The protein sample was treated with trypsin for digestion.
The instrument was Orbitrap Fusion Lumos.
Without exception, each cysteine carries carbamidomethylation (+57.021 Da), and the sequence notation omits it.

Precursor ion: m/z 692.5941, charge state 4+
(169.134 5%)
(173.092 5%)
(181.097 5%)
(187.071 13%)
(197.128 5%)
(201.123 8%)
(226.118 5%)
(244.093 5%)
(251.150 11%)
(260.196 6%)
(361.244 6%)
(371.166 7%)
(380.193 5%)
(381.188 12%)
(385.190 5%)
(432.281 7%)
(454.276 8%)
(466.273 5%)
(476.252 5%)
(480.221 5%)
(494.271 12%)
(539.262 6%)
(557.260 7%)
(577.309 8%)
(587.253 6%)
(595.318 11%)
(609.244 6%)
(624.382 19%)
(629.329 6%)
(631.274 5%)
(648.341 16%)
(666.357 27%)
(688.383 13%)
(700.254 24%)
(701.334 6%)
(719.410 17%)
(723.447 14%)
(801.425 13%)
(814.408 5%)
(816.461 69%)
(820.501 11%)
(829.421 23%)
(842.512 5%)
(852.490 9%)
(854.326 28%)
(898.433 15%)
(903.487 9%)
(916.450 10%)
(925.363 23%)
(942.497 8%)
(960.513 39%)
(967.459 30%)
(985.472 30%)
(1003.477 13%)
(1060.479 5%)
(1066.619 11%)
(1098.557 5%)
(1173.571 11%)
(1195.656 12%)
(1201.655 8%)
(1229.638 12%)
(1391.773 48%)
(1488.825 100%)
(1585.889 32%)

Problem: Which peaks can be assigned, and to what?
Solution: y2 +LK (260.196) | y4 +GH (454.276) | y6 +GI (624.382) | y7 +V (723.447) | y8 +E (852.490) | y10 +TL (1066.619) | y11 +E (1195.656) | y13 +PV (1391.773) | y14 +P (1488.825) | y15 +P (1585.889) | b2 +LH (251.150) | b3 +E (380.193) | b5 +CC (700.254) | b7 +PG (854.326) | b8 +A (925.363) | int(PGA) (226.118)

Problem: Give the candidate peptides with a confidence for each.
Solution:
#1 LHECCPGAEAGPPPVETLEVGIGHLK	almost certain
Likely also present: SGVHLTAYSSLGSPGMVATLK, charge 3, m/z 692.70; its peaks: y3 (361.244) | b4 (381.188) | y4 (432.281) | b5 (494.271) | b6 (595.318) | b7 (666.357) | y7 (719.410) | y8 (816.461) | b8 (829.421) | b9 (916.450) | y10 (960.513) | b10 (1003.477)